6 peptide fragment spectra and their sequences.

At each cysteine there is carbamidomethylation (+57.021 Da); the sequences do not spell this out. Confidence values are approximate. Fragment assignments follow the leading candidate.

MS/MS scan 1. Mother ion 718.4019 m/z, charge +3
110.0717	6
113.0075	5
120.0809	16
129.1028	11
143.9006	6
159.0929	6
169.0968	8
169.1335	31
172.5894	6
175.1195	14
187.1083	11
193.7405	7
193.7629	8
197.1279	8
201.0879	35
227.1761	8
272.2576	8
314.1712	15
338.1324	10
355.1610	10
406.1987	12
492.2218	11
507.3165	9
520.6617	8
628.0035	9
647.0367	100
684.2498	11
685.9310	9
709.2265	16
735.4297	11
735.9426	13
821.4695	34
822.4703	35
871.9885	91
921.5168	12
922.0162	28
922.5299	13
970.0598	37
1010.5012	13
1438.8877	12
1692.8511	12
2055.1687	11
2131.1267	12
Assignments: 175.1195 y1; 187.1083 a2; 647.0367 y17^3; 735.4297 y12^2; 821.4695 y14^2; 871.9885 y15^2; 921.5168 y16^2; 970.0598 y17^2
Call: VDPVTGDKLTDRDIIVLQR (fairly confident)
Share of listed intensity explained: 42%; Bonds covered: 6 of 18

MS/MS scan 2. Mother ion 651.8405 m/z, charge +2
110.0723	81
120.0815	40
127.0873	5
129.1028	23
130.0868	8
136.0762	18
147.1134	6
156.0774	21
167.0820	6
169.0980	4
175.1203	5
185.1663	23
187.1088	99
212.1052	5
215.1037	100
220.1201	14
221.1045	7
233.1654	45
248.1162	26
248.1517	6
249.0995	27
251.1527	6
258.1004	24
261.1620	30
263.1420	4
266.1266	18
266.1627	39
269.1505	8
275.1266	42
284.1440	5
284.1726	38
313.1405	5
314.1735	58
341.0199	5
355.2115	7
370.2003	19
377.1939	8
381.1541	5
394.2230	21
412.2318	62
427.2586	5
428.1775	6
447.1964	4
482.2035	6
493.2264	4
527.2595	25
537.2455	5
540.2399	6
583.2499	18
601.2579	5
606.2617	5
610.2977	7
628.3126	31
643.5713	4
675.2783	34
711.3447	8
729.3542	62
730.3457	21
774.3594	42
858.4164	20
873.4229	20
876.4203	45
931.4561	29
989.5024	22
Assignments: 110.0723 H immonium; 120.0815 F immonium; 129.1028 y1-H2O; 130.0868 y1-NH3; 147.1134 y1; 187.1088 a2; 215.1037 b2; 233.1654 int. LF-CO; 261.1620 int. LF; 266.1266 int. GAH; 266.1627 y2-H2O; 284.1726 y2; 314.1735 b3; 355.2115 y3; 381.1541 int. DGAH; 394.2230 y4-H2O; 412.2318 y4; 427.2586 b4; 527.2595 y5; 610.2977 y6-H2O; 628.3126 y6; 711.3447 y7-H2O; 729.3542 y7; 858.4164 y8-H2O; 876.4203 y8; 989.5024 y9
Call: DVVLFTTDGAHK (confident)
Share of listed intensity explained: 64%; Bonds covered: 10 of 11

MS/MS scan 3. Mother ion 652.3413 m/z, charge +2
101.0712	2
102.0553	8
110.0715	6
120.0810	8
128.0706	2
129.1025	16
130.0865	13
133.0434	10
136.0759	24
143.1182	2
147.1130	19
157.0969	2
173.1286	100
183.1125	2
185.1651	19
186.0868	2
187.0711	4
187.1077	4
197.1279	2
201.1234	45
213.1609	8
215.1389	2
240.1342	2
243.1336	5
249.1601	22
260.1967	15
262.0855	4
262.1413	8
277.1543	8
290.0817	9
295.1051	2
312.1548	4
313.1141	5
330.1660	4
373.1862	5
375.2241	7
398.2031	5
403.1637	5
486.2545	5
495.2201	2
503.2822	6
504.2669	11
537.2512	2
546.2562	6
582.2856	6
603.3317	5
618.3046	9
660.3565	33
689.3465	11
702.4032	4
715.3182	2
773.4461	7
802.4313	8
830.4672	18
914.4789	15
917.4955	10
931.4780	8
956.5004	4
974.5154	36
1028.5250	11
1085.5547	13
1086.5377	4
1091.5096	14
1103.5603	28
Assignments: 102.0553 E immonium; 129.1025 y1-H2O; 130.0865 y1-NH3; 147.1130 y1; 157.0969 int. GV; 173.1286 a2; 183.1125 b2-H2O; 187.0711 int. EG; 201.1234 b2; 215.1389 int. LE-CO; 243.1336 int. LE; 260.1967 y2; 312.1548 b3-H2O; 330.1660 b3; 375.2241 y3; 486.2545 y4-H2O; 504.2669 y4; 603.3317 y5; 660.3565 y6; 773.4461 y7; 830.4672 y8; 917.4955 y9; 956.5004 y10-H2O; 974.5154 y10; 1085.5547 y11-H2O; 1086.5377 y11-NH3; 1103.5603 y11
Call: SLEGSGLGVEDLK (confident)
Share of listed intensity explained: 61%; Bonds covered: 11 of 12

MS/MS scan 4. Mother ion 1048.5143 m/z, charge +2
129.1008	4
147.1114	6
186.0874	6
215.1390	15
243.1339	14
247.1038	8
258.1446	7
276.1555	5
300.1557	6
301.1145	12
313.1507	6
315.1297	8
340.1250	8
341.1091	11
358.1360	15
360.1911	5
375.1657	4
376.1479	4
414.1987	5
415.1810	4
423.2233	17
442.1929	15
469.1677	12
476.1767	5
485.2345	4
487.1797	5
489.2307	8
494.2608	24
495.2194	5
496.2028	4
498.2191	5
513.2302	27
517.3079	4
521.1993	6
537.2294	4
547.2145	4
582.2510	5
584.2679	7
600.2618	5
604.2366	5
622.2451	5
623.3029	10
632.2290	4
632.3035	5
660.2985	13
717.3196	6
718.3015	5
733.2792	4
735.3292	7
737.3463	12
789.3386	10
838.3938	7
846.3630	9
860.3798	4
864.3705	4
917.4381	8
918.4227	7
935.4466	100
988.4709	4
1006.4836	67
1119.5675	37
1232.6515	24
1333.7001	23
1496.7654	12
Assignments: 129.1008 y1-H2O; 147.1114 y1; 186.0874 int. GQ; 215.1390 a2; 243.1339 b2; 258.1446 y2-H2O; 276.1555 y2; 300.1557 b3; 301.1145 int. N(deam)GQ; 313.1507 int. PTN; 315.1297 int. NEA; 358.1360 int. GN(deam)GQ; 415.1810 b4; 423.2233 y3; 442.1929 int. PTNE; 494.2608 y4; 513.2302 int. PTNEA; 582.2510 b6-H2O; 600.2618 b6; 623.3029 y5; 660.2985 int. PTNEAF; 737.3463 y6; 838.3938 y7; 846.3630 b8-H2O; 864.3705 b8; 917.4381 y8-H2O; 918.4227 y8-NH3; 935.4466 y8; 988.4709 y9-H2O; 1006.4836 y9; 1119.5675 y10; 1232.6515 y11; 1333.7001 y12; 1496.7654 y13
Call: LEGN(deam)GQYTLLAPTNEAFEK (fairly confident) / LEGNGQ(deam)YTLLAPTNEAFEK (doubtful)
These differ only in where the modification sits.
Share of listed intensity explained: 76%; Bonds covered: 16 of 18

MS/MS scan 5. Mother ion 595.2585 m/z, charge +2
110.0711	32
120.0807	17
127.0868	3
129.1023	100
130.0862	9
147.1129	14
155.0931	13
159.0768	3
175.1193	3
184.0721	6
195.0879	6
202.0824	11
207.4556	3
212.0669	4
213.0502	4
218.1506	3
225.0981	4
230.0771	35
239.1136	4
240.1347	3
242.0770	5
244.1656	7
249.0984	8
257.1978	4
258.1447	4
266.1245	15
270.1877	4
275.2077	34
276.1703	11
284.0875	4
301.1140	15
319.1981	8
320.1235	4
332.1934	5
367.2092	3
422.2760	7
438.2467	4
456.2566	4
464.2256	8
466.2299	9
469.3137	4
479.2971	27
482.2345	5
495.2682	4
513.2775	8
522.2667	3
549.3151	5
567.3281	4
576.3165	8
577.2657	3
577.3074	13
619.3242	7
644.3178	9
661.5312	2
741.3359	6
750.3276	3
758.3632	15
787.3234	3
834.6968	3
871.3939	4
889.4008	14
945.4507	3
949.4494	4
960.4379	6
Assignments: 110.0711 H immonium; 129.1023 y1-H2O; 130.0862 y1-NH3; 147.1129 y1; 202.0824 a2; 212.0669 b2-H2O; 213.0502 b2-NH3; 218.1506 y2; 230.0771 b2; 284.0875 b3-NH3; 301.1140 b3; 319.1981 y3; 438.2467 y4-H2O; 456.2566 y4; 495.2682 y5-H2O; 513.2775 y5; 644.3178 y6; 741.3359 y7-NH3; 758.3632 y7; 871.3939 y8-H2O; 889.4008 y8; 960.4379 y9
Call: NDAMNMGHTAK (confident)
Share of listed intensity explained: 52%; Bonds covered: 9 of 10

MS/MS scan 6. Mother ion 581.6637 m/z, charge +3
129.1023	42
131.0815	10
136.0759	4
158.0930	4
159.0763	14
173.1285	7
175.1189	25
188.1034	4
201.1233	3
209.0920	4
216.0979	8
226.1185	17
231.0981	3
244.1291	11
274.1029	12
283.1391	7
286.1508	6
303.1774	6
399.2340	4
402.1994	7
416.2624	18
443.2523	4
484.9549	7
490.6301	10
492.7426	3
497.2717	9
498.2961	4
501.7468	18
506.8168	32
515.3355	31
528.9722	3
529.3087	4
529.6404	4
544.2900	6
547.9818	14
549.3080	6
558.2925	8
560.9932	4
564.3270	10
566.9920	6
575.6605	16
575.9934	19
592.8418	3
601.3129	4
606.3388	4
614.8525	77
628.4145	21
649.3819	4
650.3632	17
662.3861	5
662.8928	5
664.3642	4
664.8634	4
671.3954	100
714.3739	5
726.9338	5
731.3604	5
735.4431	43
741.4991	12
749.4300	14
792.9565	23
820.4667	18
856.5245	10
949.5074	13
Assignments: 131.0815 a2; 158.0930 y1-NH3; 159.0763 b2; 175.1189 y1; 244.1291 int. DK; 274.1029 b3; 286.1508 y2-NH3; 303.1774 y2; 399.2340 y3-NH3; 402.1994 b4; 416.2624 y3; 490.6301 y12^3; 492.7426 b9-H2O^2; 497.2717 b5-H2O; 501.7468 b9^2; 506.8168 y8^2; 515.3355 y4; 528.9722 y13^3; 529.3087 y13^3+i; 529.6404 y13^3+2i; 547.9818 y14^3; 558.2925 b10^2; 564.3270 y9^2; 575.6605 p-H2O^3; 575.9934 p-NH3^3; 606.3388 y10-NH3^2; 614.8525 y10^2; 628.4145 y5; 662.3861 y11-H2O^2; 662.8928 y11-H2O^2+i; 664.3642 b12^2; 664.8634 b12^2+i; 671.3954 y11^2; 726.9338 y12-NH3^2; 731.3604 b7; 735.4431 y12^2; 741.4991 y6; 792.9565 y13^2; 856.5245 y7
Call: TGDKLTDRDIIVLQR (confident)
Share of listed intensity explained: 74%; Bonds covered: 14 of 14

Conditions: Taxonomy: Homo sapiens. MS/MS fragmentation: HCD.